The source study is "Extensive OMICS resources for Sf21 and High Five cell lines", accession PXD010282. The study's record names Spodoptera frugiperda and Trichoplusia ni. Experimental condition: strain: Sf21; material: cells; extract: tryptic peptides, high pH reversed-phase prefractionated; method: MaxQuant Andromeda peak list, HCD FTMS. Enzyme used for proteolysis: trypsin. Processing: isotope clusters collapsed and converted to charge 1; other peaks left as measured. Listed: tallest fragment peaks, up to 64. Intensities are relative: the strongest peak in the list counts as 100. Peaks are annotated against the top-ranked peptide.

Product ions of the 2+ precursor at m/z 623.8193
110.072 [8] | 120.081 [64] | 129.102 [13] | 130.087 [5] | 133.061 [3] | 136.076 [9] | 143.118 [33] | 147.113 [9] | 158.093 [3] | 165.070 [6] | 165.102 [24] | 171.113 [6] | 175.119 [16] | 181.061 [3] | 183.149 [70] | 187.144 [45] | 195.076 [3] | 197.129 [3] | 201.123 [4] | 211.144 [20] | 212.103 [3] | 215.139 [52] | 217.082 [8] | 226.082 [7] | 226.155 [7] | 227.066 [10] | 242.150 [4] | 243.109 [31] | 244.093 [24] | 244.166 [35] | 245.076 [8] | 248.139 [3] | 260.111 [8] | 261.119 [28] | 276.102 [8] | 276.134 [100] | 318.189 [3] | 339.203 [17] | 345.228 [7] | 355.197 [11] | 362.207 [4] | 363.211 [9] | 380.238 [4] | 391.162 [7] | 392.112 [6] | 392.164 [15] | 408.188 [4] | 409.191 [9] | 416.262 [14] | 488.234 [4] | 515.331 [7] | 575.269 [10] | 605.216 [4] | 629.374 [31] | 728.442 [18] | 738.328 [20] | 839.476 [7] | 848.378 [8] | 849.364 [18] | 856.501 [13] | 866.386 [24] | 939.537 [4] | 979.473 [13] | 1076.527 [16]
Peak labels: y1-H2O at 129.102, y1-NH3 at 130.087, immonium Y at 136.076, a2 at 143.118, y1 at 147.113, b2 at 171.113, y2-H2O at 226.155, y2 at 244.166, internal PIQ at 339.203, y3-H2O at 355.197, y4 at 488.234, y5 at 575.269, y6 at 738.328, y7-H2O at 848.378, y7-NH3 at 849.364, y7 at 866.386, y8 at 979.473, y9 at 1076.527
Sequences that fit:
1. GIPIQYSDEPK 0.99
Mods: none | Formula: C56H87N13O19 | Calculated mass: 1245.6241 Da | Precursor error: -0.1 ppm | Matched intensity: 26% | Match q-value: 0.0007 | Observed mass: 1245.624 Da | Stretches of unproven order: G1-I2, D8-E9